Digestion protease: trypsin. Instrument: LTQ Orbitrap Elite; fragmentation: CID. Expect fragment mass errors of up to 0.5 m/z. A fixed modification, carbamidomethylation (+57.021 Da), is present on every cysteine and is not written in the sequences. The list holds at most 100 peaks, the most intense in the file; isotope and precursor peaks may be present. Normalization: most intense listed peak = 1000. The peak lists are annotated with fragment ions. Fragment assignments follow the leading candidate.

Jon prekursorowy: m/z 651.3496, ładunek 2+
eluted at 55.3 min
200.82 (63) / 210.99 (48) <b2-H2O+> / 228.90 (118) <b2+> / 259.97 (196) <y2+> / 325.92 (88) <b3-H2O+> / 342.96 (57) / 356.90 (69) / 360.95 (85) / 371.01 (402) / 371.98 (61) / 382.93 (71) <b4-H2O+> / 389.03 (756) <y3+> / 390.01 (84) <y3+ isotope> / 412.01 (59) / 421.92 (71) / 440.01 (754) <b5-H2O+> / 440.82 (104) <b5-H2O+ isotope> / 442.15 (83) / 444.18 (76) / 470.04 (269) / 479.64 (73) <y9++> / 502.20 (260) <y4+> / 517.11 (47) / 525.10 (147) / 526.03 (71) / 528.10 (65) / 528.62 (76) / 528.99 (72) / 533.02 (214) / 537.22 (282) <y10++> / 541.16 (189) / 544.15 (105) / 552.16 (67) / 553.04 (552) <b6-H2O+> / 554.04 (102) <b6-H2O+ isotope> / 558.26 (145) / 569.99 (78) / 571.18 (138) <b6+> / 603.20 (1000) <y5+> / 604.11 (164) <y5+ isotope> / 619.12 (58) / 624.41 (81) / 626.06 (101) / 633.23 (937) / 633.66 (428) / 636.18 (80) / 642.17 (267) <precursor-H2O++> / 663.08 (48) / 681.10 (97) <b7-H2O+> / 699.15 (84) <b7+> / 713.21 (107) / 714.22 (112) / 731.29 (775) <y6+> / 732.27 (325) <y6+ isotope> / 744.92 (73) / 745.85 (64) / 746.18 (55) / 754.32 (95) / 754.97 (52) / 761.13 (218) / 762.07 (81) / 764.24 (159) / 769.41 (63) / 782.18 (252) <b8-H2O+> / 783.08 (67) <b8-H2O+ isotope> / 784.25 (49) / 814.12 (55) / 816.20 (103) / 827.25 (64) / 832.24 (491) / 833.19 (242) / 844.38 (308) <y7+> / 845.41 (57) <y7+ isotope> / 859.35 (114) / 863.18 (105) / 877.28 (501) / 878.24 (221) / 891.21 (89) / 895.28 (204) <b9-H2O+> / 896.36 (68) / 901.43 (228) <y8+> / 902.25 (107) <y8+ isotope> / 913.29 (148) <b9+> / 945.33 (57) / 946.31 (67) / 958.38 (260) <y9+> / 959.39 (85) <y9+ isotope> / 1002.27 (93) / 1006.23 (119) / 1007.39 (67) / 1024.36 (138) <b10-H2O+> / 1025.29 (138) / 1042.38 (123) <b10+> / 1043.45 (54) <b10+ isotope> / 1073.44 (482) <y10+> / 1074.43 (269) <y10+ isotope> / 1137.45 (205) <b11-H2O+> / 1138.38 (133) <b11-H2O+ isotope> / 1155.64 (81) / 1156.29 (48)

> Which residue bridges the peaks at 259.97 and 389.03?
The spacing of 129.06 matches glutamate (E), whose residue mass is 129.04.

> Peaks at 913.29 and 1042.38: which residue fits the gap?
Difference 129.09, in line with glutamate (E) (residue mass 129.04).

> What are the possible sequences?
1. EVDGGLQTIEIK [near certain]

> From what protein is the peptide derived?
Electron transfer flavoprotein subunit beta (CUJ84_Chr004322, A0A2K9Z8R2, Rhizobium leguminosarum), residues 158 to 169 (shared; other genes: 43).

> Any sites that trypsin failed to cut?
Missed cleavages: none.